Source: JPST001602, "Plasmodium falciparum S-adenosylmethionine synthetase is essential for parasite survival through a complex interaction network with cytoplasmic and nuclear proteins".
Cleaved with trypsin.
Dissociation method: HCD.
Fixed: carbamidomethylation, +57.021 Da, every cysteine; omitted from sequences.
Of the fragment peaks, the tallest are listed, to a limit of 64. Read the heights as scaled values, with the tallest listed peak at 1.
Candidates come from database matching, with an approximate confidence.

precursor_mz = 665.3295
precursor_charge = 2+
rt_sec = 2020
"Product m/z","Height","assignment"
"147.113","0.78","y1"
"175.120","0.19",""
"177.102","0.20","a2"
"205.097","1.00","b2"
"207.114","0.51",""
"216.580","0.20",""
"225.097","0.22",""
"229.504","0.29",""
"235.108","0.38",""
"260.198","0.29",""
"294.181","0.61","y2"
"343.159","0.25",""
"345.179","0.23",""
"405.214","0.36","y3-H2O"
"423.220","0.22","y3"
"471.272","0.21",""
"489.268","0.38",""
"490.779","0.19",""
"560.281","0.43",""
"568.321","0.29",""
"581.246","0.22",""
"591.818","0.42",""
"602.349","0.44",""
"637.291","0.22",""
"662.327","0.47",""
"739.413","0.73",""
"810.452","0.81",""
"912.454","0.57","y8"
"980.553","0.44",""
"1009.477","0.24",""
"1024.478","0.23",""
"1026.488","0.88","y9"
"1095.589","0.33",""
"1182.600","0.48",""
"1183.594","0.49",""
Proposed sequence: FGVNGDAFVEFK [99%]
Theoretical neutral mass: 1328.6401 Da
Precursor error: +3.3 ppm
Intensity explained: 33%
Cleavages seen: 6 of 11
Measured neutral mass: 1328.644 Da
Order not fixed by the main ion series: F1-G2, G5-V9